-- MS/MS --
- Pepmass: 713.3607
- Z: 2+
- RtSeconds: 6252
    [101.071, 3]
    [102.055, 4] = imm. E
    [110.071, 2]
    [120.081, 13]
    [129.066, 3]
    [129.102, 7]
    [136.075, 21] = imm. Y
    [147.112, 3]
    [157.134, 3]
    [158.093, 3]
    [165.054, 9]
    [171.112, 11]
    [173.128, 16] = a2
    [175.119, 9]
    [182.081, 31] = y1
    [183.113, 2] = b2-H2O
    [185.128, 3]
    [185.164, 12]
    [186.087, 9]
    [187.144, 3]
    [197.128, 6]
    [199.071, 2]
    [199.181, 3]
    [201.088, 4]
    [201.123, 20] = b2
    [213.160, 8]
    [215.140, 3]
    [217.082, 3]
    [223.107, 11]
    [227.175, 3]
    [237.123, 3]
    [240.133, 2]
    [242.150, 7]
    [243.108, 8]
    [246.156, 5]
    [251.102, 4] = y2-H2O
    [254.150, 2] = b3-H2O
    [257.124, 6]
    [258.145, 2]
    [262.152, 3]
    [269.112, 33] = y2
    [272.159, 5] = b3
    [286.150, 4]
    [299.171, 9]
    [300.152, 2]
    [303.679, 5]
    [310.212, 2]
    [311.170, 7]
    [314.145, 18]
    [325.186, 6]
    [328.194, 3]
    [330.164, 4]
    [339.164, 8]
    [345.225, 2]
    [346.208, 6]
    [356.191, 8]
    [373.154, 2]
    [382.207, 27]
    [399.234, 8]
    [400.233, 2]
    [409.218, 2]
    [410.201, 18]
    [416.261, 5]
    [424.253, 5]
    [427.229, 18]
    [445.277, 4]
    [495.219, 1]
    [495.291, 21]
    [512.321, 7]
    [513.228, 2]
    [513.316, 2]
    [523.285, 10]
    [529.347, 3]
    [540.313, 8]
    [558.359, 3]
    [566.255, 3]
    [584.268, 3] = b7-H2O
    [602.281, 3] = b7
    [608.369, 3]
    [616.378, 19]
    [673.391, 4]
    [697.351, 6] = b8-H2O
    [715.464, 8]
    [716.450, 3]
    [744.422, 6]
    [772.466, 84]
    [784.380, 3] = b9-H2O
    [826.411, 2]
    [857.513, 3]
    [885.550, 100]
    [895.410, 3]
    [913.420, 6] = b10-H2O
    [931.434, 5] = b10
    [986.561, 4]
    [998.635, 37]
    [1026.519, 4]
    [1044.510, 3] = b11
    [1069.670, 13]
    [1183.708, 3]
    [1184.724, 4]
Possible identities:
- SLAEGSGLSEIISY (99%)
Modified residues: none; Mass error: +2.4 ppm; Explained intensity: 19%; Backbone bonds with an ion: 7 of 13; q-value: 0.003; From protein: Phenylalanine--tRNA ligase beta subunit (pheT, A0AAX1K3I1); Species: Streptococcus mutans; Observed mass: 1424.707 Da; Termini: one end was not made by the enzyme; Stretches of unproven order: S1-L2, E4-G7, L8-E10

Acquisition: Biological source: Streptococcus mutans serotype C. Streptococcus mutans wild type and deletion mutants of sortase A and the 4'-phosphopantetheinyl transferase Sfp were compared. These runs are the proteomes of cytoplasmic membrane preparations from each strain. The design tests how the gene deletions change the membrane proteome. Sample details: material: cytoplasmic membrane; medium: Terleckyj defined medium; genotype: wild type. Proteins were subjected to digestion with trypsin. Run on Q Exactive HF.